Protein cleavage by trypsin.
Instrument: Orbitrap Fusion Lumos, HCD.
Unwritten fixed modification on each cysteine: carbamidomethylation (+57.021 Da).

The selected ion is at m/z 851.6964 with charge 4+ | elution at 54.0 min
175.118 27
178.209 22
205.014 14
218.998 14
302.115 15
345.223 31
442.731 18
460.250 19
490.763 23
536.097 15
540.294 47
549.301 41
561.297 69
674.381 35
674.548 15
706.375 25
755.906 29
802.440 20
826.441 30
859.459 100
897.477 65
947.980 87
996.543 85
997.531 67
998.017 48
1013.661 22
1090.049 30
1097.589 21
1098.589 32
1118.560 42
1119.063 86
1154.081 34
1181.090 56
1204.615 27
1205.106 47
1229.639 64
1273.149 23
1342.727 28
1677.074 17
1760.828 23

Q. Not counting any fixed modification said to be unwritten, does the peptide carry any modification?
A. Modifications to report: none.

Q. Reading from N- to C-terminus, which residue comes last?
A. Arginine (R)

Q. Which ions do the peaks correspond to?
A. 175.118: y1 +R; 345.223: y3 +AV; 460.250: y4 +D; 561.297: y5 +T; 674.381: y6 +I; 802.440: y7 +Q; 859.459: y8 +G; 1229.639: y12; 1342.727: y13 +I; 947.980: y19²⁺; 1090.049: y22²⁺ +GQV; 1118.560: y23²⁺ +G; 1154.081: y24²⁺ +A; 1204.615: y25²⁺ +T; 826.441: b7; 897.477: b8 +A; 996.543: b9 +V; 1097.589: b10 +T; 549.301: b10²⁺; 1181.090: b24²⁺; 1273.149: b26²⁺ +LA; 540.294: b10-H2O²⁺; 1119.063: y23²⁺ isotope

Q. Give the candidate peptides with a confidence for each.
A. LIREQADAVTAGGQVAESAGHIGELAGQITDAVR
Chance of being right: 99%
Close rivals: none in contention

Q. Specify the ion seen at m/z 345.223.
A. m/z 345.223 is assigned as y3, that is, the last 3 residues (AVR), charge 1+.

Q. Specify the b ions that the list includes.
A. b7, b8, b9, b10, b24 and b26.

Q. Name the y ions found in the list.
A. y1, y3, y4, y5, y6, y7, y8, y12, y13, y19, y22, y23, y24 and y25.